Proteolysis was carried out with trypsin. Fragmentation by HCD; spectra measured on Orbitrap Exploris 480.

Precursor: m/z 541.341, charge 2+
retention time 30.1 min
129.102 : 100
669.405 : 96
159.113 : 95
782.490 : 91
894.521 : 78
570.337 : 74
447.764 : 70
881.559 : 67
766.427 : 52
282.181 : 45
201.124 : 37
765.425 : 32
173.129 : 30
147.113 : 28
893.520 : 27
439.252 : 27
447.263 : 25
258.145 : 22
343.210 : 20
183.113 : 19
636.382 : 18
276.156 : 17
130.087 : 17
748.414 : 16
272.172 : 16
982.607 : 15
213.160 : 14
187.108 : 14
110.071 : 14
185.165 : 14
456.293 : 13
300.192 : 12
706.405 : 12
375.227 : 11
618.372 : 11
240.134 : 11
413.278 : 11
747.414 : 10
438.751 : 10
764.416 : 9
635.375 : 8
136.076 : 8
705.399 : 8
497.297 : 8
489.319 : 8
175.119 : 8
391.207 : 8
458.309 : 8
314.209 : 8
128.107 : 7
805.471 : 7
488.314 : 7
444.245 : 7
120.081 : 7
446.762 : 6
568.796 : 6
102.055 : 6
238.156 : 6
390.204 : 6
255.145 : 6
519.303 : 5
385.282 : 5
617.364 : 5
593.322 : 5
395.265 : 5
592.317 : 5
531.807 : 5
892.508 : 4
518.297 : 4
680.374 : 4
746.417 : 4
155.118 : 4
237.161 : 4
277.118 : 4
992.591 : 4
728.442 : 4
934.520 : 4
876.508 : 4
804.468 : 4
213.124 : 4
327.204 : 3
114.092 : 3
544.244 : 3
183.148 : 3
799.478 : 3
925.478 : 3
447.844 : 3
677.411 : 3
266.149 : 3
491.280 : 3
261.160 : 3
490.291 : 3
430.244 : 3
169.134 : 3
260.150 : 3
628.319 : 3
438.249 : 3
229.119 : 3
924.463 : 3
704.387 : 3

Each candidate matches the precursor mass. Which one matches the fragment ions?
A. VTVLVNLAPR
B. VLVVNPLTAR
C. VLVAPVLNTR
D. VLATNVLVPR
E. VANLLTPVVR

It's A: VTVLVNLAPR.

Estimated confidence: very high
Peak labels:
669.405 → y6
782.490 → y7
570.337 → y5
881.559 → y8
282.181 → b3-H2O
201.124 → b2
173.129 → a2
343.210 → y3
183.113 → b2-H2O
272.172 → y2
982.607 → y9
456.293 → y4
300.192 → b3
413.278 → b4
175.119 → y1
314.209 → internal TVL
255.145 → y2-NH3
385.282 → a4
395.265 → b4-H2O
327.204 → internal LVN